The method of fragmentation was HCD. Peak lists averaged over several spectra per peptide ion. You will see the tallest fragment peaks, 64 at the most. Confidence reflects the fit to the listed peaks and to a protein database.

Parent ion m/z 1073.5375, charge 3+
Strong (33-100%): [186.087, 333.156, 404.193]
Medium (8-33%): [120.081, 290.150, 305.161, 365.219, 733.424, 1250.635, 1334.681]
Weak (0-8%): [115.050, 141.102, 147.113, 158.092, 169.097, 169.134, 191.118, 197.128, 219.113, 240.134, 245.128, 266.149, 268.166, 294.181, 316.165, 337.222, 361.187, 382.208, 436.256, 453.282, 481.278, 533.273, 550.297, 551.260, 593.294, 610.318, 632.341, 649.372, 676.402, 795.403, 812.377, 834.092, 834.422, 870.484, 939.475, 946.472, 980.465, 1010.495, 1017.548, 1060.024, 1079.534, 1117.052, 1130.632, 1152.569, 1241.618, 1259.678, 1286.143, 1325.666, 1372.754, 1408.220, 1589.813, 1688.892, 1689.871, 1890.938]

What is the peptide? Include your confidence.
#1 (+43.01)-AAFAFPAPVANVESDVGC(+57.02)LELFHGPTLAFK: confident, 99%

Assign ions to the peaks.
115.050 → b1
120.081 → immonium F
141.102 → internal PA-28
147.113 → y1
158.092 → a2
169.097 → internal PA
169.134 → internal PV-28
186.087 → b2
191.118 → internal AF-28
197.128 → internal PV
219.113 → internal AF
245.128 → internal FP
266.149 → internal PAP
268.166 → internal APV
290.150 → internal AFA
294.181 → y2
305.161 → a3
316.165 → internal AFP
333.156 → b3
365.219 → y3
382.208 → internal PVAN
404.193 → b4
436.256 → internal PAPVA
481.278 → internal PVANV
550.297 → internal PAPVAN
551.260 → b5
610.318 → internal PVANVE
676.402 → y6
733.424 → y7
795.403 → y14^2+
870.484 → y8
1010.495 → y18^2+
1017.548 → y9
1060.024 → y19^2+
1117.052 → y20^2+
1130.632 → y10
1152.569 → y21^2+
1241.618 → y23-18^2+
1250.635 → y23^2+
1259.678 → y11
1286.143 → y24^2+
1325.666 → y25-18^2+
1334.681 → y25^2+
1372.754 → y12
1408.220 → y26^2+
1589.813 → y14
1688.892 → y15
1689.871 → y15 iso1
1890.938 → y17

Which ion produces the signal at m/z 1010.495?
It is y18^2+ at m/z 1010.495: the last 18 residues (ESDVGCLELFHGPTLAFK), charge 2+.

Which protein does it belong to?
Threonine synthase (thrC, P00934), residues 78 to 107.

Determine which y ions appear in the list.
y1, y2, y3, y6, y7, y8, y9, y10, y11, y12, y14, y15, y17, y18, y19, y20, y21, y23, y24, y25 and y26.